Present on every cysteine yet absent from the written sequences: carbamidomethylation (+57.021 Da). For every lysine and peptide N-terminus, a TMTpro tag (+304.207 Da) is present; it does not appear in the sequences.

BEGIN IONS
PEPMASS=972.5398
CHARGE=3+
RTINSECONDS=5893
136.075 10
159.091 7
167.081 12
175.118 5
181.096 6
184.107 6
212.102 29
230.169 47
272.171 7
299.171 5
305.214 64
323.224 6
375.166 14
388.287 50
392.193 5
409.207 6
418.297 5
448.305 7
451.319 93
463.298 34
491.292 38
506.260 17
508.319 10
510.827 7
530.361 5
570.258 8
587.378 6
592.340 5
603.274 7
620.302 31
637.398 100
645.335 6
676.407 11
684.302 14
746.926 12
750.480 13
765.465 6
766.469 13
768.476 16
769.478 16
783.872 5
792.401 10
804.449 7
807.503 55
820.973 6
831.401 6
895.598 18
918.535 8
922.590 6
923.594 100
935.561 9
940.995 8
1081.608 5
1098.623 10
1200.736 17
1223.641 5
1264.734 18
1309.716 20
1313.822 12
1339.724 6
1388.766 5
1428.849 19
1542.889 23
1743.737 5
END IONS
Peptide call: WKPPM[+15.9949]IDNPNYQGIWK
Conf.: moderate
Other contenders: WKPP[+15.9949]MIDNPNYQGIWK - very weak
The doubt is over which residue is modified.
Protein match: Calnexin (Canx, P35564); Taxon: Mus musculus; Precursor neutral mass: 2914.598 Da
Annotated peaks, taking the likeliest candidate:
mz,ion
136.075,Imm-Y
159.091,Imm-W
184.107,int NP-CO
212.102,int NP
299.171,int QGI
305.214,intact tag
375.166,int PNY
451.319,y1
463.298,a1
491.292,b1
510.827,b3²⁺
530.361,int KP
570.258,int PPM[+15.9949]ID
637.398,y2
684.302,int PPM[+15.9949]IDN
746.926,b7²⁺
750.480,y3
807.503,y4
895.598,a2
918.535,y5-NH3
923.594,b2
935.561,y5
1098.623,y6
1200.736,b5-CH4SO
1264.734,b5
1309.716,y8
1313.822,b6-CH4SO
1428.849,b7-CH4SO
1542.889,b8-CH4SO

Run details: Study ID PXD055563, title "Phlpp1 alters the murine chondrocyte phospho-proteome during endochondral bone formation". Sample source (organism): Mus musculus. Sample conditions: material: chondrocytes; extract: total protein (unenriched); fraction: 10. Proteolytic enzyme: trypsin. MS instrument: Orbitrap Fusion Lumos.